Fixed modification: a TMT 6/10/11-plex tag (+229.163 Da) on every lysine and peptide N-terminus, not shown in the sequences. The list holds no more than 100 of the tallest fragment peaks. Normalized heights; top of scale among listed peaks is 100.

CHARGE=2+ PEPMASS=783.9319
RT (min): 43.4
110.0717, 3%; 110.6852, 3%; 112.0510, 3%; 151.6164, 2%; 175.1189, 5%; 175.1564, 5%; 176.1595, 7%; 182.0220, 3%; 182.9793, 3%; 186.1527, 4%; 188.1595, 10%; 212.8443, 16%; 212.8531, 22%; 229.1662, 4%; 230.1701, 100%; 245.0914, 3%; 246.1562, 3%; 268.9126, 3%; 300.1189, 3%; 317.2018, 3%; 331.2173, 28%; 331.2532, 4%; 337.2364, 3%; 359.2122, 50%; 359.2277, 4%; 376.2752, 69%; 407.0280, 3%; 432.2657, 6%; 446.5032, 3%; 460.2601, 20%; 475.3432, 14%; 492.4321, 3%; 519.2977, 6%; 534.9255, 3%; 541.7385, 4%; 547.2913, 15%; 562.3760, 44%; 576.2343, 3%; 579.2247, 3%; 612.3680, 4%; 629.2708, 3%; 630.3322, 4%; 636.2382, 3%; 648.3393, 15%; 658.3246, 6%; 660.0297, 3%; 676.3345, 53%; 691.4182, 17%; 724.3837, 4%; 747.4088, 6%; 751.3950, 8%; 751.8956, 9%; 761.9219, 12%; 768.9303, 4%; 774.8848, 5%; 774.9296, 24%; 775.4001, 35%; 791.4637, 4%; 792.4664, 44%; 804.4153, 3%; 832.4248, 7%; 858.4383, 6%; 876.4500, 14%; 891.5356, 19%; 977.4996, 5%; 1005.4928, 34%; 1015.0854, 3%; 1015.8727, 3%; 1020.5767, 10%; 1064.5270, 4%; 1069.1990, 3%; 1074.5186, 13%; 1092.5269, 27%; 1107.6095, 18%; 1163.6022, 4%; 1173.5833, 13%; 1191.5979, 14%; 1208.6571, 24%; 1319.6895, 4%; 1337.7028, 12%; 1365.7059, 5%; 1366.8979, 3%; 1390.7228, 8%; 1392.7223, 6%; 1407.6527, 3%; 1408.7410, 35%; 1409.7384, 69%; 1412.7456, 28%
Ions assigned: cleaved tag (230.1701) | a1 (331.2173) | b1 (359.2122) | y1 (376.2752) | a2 (432.2657) | b2 (460.2601) | y2 (475.3432) | a3 (519.2977) | b3 (547.2913) | y3 (562.3760) | a4 (648.3393) | b4-H2O (658.3246) | b4 (676.3345) | y4 (691.4182) | a5 (747.4088) | parent-H2O++ (774.9296) | b5 (775.4001) | y5 (792.4664) | b6-H2O (858.4383) | b6 (876.4500) | y6 (891.5356) | a7 (977.4996) | b7 (1005.4928) | y7 (1020.5767) | a8 (1064.5270) | b8-H2O (1074.5186) | b8 (1092.5269) | y8 (1107.6095) | a9 (1163.6022) | b9-H2O (1173.5833) | b9 (1191.5979) | y9 (1208.6571)
Likeliest peptide: ETSEVTESVK, probability 99%
Chemical formula: C61[13C]8H117N13[15N]2O25
Monoisotopic mass: 1565.8554 Da
Explained intensity: 66%
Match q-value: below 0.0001
Protein's organism: Equus caballus

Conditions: Species: Equus caballus. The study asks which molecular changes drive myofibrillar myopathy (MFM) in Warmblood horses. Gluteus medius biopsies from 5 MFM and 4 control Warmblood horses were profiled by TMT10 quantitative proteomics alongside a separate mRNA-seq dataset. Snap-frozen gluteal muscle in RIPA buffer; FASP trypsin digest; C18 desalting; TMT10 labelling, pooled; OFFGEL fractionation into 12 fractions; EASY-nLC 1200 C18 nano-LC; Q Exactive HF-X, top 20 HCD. The sample: strain: Warmblood; material: gluteus medius muscle; mixed groups: myofibrillar myopathy and control horses in one TMT10 set; extract: RIPA buffer protein extract, tryptic peptides. Digest: trypsin.